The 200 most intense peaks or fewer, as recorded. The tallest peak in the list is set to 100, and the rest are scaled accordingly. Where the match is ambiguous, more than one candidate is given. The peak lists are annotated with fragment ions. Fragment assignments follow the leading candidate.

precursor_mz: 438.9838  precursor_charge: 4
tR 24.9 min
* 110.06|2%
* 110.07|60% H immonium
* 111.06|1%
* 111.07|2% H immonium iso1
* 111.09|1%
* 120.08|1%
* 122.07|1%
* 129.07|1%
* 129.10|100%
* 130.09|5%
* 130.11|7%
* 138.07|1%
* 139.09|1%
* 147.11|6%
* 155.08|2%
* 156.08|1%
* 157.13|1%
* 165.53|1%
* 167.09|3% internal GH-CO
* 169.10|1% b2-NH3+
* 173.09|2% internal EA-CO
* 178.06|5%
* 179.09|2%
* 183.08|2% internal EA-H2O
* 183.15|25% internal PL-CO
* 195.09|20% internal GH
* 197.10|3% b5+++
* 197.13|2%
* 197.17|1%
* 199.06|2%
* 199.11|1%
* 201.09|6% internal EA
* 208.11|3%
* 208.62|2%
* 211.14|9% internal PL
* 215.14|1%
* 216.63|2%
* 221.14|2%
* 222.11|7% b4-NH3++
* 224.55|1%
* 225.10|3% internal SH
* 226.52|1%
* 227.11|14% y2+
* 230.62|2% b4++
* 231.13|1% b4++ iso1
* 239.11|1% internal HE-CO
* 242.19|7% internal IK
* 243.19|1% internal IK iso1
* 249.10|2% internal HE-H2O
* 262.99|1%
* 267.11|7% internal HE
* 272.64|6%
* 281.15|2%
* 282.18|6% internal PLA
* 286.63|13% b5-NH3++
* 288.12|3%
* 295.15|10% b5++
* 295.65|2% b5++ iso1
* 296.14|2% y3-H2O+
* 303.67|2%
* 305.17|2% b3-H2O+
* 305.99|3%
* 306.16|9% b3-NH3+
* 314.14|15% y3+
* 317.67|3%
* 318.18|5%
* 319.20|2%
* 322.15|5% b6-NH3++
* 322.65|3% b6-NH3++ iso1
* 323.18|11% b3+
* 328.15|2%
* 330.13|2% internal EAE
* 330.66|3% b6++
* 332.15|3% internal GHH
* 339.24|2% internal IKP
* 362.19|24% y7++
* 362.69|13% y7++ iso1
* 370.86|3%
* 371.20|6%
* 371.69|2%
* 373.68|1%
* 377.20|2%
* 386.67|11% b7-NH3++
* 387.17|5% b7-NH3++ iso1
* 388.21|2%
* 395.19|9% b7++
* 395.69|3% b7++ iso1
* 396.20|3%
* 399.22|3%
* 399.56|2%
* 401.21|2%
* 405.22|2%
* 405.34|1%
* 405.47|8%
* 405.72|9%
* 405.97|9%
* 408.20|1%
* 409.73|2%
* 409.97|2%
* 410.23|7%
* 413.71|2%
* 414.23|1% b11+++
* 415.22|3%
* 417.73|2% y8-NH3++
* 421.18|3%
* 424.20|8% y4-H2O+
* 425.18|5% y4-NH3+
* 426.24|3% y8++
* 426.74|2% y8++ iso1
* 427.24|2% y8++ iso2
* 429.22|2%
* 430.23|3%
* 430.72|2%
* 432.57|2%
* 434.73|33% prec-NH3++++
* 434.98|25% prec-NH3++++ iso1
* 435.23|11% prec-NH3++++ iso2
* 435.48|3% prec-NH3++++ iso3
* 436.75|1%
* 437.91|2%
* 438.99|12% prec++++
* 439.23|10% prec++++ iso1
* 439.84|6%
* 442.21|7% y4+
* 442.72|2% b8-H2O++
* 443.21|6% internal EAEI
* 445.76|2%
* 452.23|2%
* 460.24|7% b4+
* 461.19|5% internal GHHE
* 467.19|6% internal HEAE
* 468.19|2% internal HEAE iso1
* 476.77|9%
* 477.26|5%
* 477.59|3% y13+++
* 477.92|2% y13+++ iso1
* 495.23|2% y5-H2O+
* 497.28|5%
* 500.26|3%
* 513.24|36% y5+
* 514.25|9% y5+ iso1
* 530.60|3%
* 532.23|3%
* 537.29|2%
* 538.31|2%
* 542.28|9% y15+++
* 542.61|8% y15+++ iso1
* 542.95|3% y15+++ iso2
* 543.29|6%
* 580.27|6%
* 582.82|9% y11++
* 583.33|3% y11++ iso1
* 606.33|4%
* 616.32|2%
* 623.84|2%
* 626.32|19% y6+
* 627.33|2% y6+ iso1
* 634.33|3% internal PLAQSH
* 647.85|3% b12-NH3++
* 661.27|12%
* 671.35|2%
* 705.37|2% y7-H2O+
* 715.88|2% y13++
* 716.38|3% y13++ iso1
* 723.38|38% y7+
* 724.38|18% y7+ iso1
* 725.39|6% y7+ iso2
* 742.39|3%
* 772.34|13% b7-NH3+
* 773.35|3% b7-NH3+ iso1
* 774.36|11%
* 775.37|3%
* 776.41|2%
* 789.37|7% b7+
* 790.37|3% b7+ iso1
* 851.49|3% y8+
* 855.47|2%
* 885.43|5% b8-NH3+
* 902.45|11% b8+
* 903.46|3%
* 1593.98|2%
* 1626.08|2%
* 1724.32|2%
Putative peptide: KGHHEAEIKPLAQSHA
Confidence in the match: near certain, 99%
Mass error: -0.4 ppm
Backbone bonds with an ion: 13 of 15
Species: Homo sapiens
Precursor neutral mass: 1751.906 Da
Order taken from the database: G2-H3, H15-A16

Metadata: Origin (species): Homo sapiens. Fragmentation = HCD.